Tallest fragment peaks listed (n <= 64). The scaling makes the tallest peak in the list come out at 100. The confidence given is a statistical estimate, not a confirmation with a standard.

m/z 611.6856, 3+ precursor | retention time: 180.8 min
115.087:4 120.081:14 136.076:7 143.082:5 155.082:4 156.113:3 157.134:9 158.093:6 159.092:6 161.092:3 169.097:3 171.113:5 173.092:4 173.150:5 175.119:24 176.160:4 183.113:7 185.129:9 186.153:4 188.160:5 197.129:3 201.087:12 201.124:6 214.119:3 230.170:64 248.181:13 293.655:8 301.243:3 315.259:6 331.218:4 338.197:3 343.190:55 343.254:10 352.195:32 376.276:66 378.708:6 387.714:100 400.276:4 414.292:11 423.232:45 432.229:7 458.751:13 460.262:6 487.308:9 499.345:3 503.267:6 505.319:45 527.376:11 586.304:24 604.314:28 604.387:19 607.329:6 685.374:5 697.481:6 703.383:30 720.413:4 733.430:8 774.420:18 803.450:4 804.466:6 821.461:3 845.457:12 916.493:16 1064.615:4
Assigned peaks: 214.119 [internal AAA] | 230.170 [tag ion] | 376.276 [y1] | 432.229 [b2] | 487.308 [y2-H2O] | 503.267 [b3] | 505.319 [y2] | 586.304 [b4-H2O] | 604.314 [b4] | 604.387 [y3] | 685.374 [b5-H2O] | 703.383 [b5] | 733.430 [y4] | 774.420 [b6] | 804.466 [y5] | 845.457 [b7] | 916.493 [b8]
Suggested sequence: (tmt)-SDATVAAALAEVEK(tmt) - 99%
Elemental formula: C74[13C]8H139N17[15N]2O27
Error: +2.9 ppm
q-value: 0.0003
Measured neutral mass: 1832.035 Da

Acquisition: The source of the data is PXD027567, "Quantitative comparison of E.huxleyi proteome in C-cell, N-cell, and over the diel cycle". Sampled organism(s): Emiliania huxleyi. Protein cleavage by trypsin. Spectra were acquired by HCD fragmentation; the instrument was Q Exactive HF.